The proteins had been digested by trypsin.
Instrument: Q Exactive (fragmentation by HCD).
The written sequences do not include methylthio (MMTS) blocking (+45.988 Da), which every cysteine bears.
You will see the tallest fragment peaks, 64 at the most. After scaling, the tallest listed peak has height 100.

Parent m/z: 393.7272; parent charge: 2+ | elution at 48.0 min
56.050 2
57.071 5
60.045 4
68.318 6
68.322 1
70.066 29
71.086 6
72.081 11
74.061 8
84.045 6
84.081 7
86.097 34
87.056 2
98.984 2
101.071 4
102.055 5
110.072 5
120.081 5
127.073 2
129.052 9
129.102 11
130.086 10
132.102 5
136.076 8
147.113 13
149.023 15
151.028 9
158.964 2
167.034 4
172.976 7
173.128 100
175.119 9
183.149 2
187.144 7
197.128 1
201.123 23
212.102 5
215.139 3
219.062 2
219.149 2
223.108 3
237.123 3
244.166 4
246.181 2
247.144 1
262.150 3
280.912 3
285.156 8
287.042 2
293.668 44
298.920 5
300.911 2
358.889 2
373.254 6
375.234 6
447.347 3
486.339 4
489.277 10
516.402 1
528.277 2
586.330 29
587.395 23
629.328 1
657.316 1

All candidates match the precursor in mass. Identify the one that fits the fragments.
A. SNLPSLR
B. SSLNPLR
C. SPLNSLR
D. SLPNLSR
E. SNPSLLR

SLPNLSR (D).

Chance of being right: 95%
Peak labels: a1+ (60.045); imm P (70.066); imm L/I (86.097); imm N (87.056); a2+ (173.128); y1+ (175.119); b2+ (201.123); internal-PN (212.102); y2+ (262.150); y5-NH3++ (285.156); y5++ (293.668); y3+ (375.234); y4+ (489.277); y5+ (586.330)